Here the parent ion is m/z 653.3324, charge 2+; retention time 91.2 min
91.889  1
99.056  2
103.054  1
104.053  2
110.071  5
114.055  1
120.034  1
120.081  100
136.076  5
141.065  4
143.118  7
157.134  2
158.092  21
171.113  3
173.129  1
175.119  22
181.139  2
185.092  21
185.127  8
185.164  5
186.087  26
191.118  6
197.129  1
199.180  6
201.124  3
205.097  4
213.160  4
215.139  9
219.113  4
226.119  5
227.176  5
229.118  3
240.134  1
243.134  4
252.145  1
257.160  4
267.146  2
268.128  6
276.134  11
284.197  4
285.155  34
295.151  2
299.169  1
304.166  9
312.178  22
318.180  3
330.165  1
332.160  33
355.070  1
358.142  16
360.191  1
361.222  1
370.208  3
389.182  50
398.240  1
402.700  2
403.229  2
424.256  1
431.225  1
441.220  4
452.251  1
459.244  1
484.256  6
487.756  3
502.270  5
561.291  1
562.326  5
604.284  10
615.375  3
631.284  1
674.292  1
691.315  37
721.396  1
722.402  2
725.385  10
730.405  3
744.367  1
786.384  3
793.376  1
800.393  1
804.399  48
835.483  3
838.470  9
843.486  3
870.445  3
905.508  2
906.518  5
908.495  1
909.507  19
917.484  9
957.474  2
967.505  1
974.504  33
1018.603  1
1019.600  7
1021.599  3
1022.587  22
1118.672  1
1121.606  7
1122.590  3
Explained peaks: 110.071 is H immonium, 114.055 is b1, 120.081 is F immonium, 136.076 is Y immonium, 143.118 is GI-CO internal, 158.092 is y1-NH3, 171.113 is GI internal, 173.129 is LS-CO internal, 175.119 is y1, 185.092 is b2, 191.118 is AF-CO internal, 199.180 is IL-CO internal, 201.124 is LS internal, 205.097 is FG internal, 219.113 is AF internal, 227.176 is IL internal, 276.134 is AFG internal, 284.197 is GIL internal, 295.151 is y2-NH3, 304.166 is a3, 312.178 is y2, 318.180 is FGI internal, 332.160 is b3, 389.182 is b4, 402.700 is y6++, 441.220 is y3, 459.244 is y7++, 484.256 is b5-H2O, 487.756 is y8++, 502.270 is b5, 561.291 is y9++, 604.284 is y4, 674.292 is y5-NH3, 691.315 is y5, 786.384 is y6-H2O, 804.399 is y6, 917.484 is y7, 957.474 is y8-NH3, 974.504 is y8
Interpretation: [Acetyl]-AAFGILSYEHR
Chance of being right: 0.99
Modified residues: acetylation on the N-terminus
Chemical formula: C60H88N16O17
Calculated monoisotopic mass: 1304.6513 Da
Intensity explained: 65%
Backbone bonds with an ion: 10 of 10
Protein match: Mediator of RNA polymerase II transcription subunit 12 (MED12, Q93074)
Observed mass: 1304.650 Da
Order not fixed by the main ion series: none

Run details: Species: Homo sapiens. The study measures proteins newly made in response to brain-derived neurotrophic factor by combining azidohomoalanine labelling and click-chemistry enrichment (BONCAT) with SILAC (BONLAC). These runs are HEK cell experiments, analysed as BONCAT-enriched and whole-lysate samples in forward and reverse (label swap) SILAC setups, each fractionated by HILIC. Experimental condition: material: cultured cells; fraction: HILIC fraction 5. Protease: trypsin. The fragments were produced by HCD.